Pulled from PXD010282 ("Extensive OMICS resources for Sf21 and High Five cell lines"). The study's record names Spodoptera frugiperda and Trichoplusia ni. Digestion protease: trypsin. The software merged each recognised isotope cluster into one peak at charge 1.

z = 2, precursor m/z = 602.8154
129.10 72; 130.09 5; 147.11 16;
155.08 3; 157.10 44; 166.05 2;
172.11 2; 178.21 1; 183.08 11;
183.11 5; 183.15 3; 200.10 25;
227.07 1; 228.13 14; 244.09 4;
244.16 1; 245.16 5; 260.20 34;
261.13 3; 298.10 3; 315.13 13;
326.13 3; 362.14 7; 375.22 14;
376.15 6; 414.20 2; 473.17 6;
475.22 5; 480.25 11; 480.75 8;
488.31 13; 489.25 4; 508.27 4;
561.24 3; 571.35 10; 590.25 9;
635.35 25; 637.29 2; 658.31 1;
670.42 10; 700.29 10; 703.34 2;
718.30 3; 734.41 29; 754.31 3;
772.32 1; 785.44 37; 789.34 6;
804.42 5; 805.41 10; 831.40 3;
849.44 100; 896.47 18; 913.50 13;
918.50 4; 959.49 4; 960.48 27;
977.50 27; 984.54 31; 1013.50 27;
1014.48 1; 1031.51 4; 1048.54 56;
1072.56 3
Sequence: GVAQDVM(ox)LDIK [99%]
Monoisotopic mass: 1203.6169 Da; Share of listed intensity explained: 81%; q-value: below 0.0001; Protein match: Transmembrane emp24 domain-containing protein bai isoform X1 (LOC113492483, A0A7E5VBT6); Protein's organism: Trichoplusia ni; Neutral mass: 1203.616 Da; Order not shown by the fragments: G1-V2
Fragment annotation:
- 849.44: y7
- 129.10: a2
- 1048.54: y9
- 157.10: b2
- 785.44: y7-CH4SO
- 260.20: y2
- 984.54: y9-CH4SO
- 734.41: y6
- 960.48: y8-NH3
- 977.50: y8
- 635.35: y5
- 200.10: int(AQ)
- 147.11: y1
- 375.22: y3
- 228.13: b3
- 913.50: y8-CH4SO
- 488.31: y4
- 315.13: int(AQD)
- 480.25: y8-H2O^2
- 700.29: b7-NH3
- 571.35: y5-CH4SO
- 670.42: y6-CH4SO
- 362.14: int(DVM(ox))
- 376.15: int(M(ox)LD)
- 475.22: int(DVM(ox)L)
- 130.09: y1-NH3
- 1031.51: y9-NH3
- 244.09: int(QD)
- 489.25: y8^2
- 959.49: y8-H2O
- 261.13: int(M(ox)L)
- 172.11: int(AQ-CO)
- 414.20: int(VAQD)